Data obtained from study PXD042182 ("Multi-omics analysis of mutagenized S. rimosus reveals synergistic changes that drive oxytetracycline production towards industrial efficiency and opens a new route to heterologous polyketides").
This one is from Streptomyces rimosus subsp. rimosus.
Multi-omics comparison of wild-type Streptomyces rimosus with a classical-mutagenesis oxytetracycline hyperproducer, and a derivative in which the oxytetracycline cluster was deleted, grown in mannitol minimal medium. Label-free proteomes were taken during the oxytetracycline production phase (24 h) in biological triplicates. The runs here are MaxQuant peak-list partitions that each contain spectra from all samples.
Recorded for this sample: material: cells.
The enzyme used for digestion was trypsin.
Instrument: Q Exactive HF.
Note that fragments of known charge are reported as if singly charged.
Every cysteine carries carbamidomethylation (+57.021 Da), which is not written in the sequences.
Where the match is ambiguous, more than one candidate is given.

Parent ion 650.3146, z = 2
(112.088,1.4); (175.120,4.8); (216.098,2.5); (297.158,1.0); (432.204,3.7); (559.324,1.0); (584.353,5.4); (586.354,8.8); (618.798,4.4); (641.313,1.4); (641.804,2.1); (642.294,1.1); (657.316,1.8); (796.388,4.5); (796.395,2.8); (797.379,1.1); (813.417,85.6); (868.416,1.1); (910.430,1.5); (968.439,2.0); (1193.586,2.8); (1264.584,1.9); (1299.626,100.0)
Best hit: GASVGDPQRPCR - 90%
Backbone bonds with an ion: 4 of 11
Protein match: Phenylalanine--tRNA ligase alpha subunit (pheS, A0ABY3ZAG5)
Location: 292-303
Neutral mass: 1298.615 Da
Peak labels:
imm. R-NH3: 112.09
y1: 175.12
b3: 216.10
b4-H2O: 297.16
y3: 432.20
p-H2O++: 641.31
p-NH3++: 641.80
y6-NH3: 796.39
y6: 813.42
y7-H2O: 910.43
y8-NH3: 968.44
p: 1299.63